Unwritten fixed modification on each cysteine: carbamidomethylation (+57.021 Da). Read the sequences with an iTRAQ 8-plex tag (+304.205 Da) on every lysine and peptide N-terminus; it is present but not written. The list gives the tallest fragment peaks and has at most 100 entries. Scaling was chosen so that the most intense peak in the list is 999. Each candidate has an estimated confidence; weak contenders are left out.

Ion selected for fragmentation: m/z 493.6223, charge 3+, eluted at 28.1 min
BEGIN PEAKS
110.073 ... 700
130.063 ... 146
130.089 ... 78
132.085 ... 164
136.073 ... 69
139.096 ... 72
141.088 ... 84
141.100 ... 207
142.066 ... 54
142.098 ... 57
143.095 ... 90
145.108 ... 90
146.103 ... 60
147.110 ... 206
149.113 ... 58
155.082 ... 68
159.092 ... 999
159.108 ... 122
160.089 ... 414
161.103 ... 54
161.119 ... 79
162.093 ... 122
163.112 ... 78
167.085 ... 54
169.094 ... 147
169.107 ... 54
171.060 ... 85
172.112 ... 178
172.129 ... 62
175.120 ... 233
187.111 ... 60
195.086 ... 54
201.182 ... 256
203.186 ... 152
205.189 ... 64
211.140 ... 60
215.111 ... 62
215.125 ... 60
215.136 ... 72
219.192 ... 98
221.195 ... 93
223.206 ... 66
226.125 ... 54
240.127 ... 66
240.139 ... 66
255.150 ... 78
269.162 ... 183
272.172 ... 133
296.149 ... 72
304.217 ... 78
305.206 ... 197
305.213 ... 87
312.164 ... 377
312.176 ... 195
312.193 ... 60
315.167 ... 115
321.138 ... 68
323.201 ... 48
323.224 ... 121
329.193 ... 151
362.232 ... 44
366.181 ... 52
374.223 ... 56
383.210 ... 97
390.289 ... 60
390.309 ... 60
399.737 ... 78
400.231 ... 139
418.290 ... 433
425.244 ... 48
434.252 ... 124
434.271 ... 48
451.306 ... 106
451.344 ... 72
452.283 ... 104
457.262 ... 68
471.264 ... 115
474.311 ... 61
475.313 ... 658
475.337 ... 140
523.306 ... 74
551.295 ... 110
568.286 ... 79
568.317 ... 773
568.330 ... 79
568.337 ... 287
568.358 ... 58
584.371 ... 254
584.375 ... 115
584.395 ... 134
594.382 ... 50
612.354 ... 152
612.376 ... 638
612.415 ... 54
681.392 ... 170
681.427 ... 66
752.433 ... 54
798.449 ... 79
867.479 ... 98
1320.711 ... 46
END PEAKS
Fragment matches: y1 175.120; y3 329.193; y4 400.231; y5 471.264; y6 568.317; y7 681.392; y8 867.479; y8(2+) 434.252; b1 418.290; b2 475.313; b3 612.376; b4 798.449; b4(2+) 399.737; y2-NH3 215.111; y3-NH3 312.164; y4-NH3 383.210; y6-NH3 551.295; a1 390.309; a3 584.375; int(PG) 155.082; int(GH) 195.086; Imm-H 110.073; Imm-W 159.092; tag ion 305.213
ID: LGHWLPAAPGR
Probability correct: 99%
Molecular formula: C62[13C]7H107N20[15N]O15; Calculated mass: 1477.8461 Da; Bond coverage: 9 of 10; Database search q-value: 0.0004; Organism: Mus musculus; Precursor neutral mass: 1477.845 Da; Stretches of unproven order: P9-G10

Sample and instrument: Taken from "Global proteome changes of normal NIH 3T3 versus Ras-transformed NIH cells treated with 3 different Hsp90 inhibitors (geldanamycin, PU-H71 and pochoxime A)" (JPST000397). Sample origin: Mus musculus. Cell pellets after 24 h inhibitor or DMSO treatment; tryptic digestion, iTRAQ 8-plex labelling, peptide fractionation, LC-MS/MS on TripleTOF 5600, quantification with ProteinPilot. Conditions of this sample: material: cultured fibroblast cells; time: 24 h treatment; medium: DMEM with 10% fetal bovine serum; mixed in run: normal NIH-3T3 and Ras-transformed NIH-3T3 cells treated with vehicle (DMSO), geldanamycin, PU-H71 or pochoxime A. Digested with trypsin. MS instrument: TripleTOF 5600.